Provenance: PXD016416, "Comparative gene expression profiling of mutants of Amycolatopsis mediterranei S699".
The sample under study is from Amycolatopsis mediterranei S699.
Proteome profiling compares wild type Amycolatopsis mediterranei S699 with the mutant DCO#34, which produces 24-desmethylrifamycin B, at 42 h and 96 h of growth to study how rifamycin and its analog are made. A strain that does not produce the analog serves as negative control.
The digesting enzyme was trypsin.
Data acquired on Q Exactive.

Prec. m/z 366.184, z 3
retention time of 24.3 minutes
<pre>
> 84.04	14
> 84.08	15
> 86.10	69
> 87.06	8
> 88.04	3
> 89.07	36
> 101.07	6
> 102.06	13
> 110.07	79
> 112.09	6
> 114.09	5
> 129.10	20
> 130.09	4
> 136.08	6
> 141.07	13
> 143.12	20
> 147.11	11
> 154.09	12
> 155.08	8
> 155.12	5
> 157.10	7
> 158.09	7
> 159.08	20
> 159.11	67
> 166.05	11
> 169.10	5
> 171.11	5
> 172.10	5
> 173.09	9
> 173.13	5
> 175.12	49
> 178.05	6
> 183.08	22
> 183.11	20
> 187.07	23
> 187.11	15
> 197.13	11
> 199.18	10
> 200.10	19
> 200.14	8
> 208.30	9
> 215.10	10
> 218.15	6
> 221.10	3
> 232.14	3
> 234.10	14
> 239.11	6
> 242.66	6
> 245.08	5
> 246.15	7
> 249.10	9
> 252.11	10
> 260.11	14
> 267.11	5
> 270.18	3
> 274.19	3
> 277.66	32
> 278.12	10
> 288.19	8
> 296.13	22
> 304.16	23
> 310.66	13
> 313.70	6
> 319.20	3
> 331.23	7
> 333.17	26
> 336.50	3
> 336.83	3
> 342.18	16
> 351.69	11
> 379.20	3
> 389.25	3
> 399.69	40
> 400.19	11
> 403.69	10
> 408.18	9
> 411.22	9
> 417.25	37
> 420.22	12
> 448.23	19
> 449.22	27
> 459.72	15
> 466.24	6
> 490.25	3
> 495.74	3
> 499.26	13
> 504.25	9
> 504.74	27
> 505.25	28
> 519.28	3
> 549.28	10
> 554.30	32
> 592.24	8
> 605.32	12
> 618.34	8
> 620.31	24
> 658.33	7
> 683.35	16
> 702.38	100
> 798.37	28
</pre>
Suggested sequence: AQVDEHLER (confidence 99%)
PTMs: none
Calculated monoisotopic mass: 1095.5309 Da
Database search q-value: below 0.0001
Protein: Chromosome segregation-related protein (RAM_07990, A0A9R0NT11)
Protein's organism: Amycolatopsis mediterranei
Residues the ladder does not order: A1-Q2
Peak assignments:
  84.04 Imm-E-H2O
  86.10 Imm-L/I
  88.04 Imm-D
  101.07 Imm-Q
  102.06 Imm-E
  110.07 Imm-H
  112.09 Imm-R-NH3
  158.09 y1-NH3
  175.12 y1
  183.08 b2-NH3
  200.10 b2
  277.66 y4²⁺
  304.16 y2
  333.17 y5-H2O²⁺
  342.18 y5²⁺
  399.69 y6²⁺
  417.25 y3
  449.22 y7²⁺
  504.25 y8-H2O²⁺
  504.74 y8-NH3²⁺
  554.30 y4
  683.35 y5
  798.37 y6